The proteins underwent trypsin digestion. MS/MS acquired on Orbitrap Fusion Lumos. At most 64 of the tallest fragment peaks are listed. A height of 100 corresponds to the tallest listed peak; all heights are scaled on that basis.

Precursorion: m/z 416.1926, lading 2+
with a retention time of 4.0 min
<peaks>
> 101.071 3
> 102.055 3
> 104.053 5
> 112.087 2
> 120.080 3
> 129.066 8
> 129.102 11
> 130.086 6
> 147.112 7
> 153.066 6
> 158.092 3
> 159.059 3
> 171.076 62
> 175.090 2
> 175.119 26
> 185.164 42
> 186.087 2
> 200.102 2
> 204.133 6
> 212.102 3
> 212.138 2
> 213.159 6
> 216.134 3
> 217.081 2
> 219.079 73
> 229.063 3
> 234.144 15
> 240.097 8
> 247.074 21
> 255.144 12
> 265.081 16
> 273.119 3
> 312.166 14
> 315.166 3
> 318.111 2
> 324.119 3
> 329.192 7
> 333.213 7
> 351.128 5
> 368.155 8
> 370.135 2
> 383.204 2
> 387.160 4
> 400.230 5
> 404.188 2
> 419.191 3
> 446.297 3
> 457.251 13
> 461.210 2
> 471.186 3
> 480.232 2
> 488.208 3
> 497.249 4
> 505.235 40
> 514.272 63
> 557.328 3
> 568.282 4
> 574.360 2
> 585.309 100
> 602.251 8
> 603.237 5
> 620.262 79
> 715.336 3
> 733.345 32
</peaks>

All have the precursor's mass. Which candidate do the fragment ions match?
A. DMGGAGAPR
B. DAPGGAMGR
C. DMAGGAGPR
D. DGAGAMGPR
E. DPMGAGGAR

It's C: DMAGGAGPR. b and y ion matches: 4 for A, 1 for B, 8 for C, 2 for D and 1 for E.

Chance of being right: 99%
Marked peaks:
y7: 585.309
a2: 219.079
y6: 514.272
y1: 175.119
b2: 247.074
y3-NH3: 312.166
y5: 457.251
y2-NH3: 255.144
internal AG: 129.066
y3: 329.192
immonium M: 104.053
y4: 400.230
y7-NH3: 568.282
y6-NH3: 497.249
y1-NH3: 158.092
internal AG-CO: 101.071
b2-H2O: 229.063
y4-NH3: 383.204
internal AGG: 186.087
b3: 318.111
immonium R-NH3: 112.087